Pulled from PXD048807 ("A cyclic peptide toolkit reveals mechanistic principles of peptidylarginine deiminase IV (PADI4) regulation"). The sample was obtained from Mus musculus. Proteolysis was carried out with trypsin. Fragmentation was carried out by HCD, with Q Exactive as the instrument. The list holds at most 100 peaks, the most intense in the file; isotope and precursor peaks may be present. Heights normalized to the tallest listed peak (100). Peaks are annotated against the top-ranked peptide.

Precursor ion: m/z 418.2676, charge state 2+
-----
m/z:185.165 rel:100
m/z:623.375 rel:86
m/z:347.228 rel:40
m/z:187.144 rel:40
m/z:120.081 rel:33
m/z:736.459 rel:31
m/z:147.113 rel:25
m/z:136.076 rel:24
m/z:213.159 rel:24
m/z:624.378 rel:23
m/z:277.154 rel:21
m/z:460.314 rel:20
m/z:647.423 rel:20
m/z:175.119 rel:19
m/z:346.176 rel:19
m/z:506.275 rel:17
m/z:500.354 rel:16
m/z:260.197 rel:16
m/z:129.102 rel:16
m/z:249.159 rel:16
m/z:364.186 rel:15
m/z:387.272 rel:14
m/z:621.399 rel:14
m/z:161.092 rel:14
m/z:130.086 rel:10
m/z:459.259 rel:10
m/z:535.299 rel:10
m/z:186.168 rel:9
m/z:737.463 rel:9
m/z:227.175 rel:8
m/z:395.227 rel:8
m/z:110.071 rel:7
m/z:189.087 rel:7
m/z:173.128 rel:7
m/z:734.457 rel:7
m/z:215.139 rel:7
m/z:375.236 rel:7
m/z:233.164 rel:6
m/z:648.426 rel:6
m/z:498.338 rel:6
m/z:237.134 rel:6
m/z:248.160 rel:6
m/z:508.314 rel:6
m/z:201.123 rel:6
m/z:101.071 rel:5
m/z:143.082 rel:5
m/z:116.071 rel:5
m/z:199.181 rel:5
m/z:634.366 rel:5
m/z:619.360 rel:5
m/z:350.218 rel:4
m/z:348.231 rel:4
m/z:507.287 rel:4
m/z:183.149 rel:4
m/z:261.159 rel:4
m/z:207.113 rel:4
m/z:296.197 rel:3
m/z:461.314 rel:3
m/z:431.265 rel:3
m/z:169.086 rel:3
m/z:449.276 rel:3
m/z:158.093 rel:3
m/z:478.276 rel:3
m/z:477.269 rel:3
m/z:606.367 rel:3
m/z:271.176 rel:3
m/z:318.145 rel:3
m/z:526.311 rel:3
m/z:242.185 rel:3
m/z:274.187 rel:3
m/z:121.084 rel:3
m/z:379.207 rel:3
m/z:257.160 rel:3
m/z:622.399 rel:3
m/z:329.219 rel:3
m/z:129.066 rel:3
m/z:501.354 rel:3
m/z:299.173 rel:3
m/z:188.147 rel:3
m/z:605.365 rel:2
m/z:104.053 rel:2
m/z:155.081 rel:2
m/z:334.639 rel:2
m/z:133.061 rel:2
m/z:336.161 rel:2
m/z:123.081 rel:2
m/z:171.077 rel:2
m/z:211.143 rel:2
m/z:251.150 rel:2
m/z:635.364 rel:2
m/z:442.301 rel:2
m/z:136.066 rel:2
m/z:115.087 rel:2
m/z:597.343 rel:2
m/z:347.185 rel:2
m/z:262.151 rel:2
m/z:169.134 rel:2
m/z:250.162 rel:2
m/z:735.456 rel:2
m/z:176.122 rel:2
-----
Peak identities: y1 +K (147.113) | y2 +L (260.197) | y3 +S (347.228) | y4 +L (460.314) | y5 +Y (623.375) | y6 +L (736.459) | b2 +VL (213.159) | y1-H2O (129.102) | y1-NH3 (130.086) | y2-H2O (242.185) | y3-H2O (329.219) | y4-H2O (442.301) | y5-H2O (605.365) | a2 (185.165) | int(LS-CO) (173.128) | int(LS) (201.123) | int(LY-CO) (249.159) | int(LY) (277.154) | int(YLS-H2O) (346.176) | int(YLS) (364.186) | int(LYLS) (477.269) | Imm-Y (136.076) | a2 isotope (186.168) | int(LY-CO) isotope (250.162) | y3 isotope (348.231) | y4 isotope (461.314) | y5 isotope (624.378) | y6 isotope (737.463)
Top hit: VLYLSLK [0.99]
PTMs: none
Mass error: -1.0 ppm
Bond coverage: 6 of 6
Protein: Protein Jumonji (Jarid2, Q62315)
Measured neutral mass: 834.521 Da
Residues the ladder does not order: none
Likely interfering peptide: VHIGQVIMSIR [z=3] - y1 (175.119) | b2 (237.134) | b3 (350.218) | y3 (375.236) | y4 (506.275) | b5 (535.299) | y5 (619.360) | b6 (634.366)